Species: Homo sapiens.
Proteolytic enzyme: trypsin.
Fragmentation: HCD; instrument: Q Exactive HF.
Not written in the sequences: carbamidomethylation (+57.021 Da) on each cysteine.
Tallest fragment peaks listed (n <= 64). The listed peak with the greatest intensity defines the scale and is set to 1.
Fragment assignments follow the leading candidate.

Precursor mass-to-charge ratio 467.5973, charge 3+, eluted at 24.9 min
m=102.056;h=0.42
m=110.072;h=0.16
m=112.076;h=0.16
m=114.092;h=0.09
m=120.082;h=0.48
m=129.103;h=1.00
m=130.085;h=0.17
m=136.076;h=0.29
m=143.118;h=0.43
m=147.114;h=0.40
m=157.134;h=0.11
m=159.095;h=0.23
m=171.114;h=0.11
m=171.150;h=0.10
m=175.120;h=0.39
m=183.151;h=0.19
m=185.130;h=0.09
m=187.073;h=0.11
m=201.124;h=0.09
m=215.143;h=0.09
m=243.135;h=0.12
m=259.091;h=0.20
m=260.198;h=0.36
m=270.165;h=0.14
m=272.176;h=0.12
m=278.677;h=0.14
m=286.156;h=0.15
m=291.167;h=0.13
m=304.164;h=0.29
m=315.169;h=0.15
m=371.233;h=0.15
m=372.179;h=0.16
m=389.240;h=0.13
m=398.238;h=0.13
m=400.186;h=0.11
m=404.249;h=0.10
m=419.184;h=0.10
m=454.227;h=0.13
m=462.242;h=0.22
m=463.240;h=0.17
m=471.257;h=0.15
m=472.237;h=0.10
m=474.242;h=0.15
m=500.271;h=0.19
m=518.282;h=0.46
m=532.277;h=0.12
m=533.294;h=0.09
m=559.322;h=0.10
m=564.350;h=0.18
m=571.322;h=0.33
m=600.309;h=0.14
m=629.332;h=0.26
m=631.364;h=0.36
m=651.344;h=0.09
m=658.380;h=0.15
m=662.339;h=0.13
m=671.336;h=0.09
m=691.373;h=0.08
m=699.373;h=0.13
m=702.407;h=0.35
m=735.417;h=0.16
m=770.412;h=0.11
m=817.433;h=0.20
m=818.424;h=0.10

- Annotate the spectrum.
  147.114 [y(1) +K], 260.198 [y(2) +L], 389.240 [y(3) +E], 518.282 [y(4) +E], 631.364 [y(5) +L], 702.407 [y(6) +A], 817.433 [y(7) +D], 651.344 [y(11)++], 471.257 [b(4)], 699.373 [b(6) +ID], 770.412 [b(7) +A], 129.103 [y(1)-H2O], 130.085 [y(1)-NH3], 371.233 [y(3)-H2O], 500.271 [y(4)-H2O], 454.227 [b(4)-NH3], 372.179 [int(LEE)], 102.056 [imm(E)]

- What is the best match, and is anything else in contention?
  VKENIDALEELK
Assignment confidence: 0.99

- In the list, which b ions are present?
  b4, b6 and b7.

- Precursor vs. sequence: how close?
  Expected m/z 467.5926; deviation +10.1 ppm.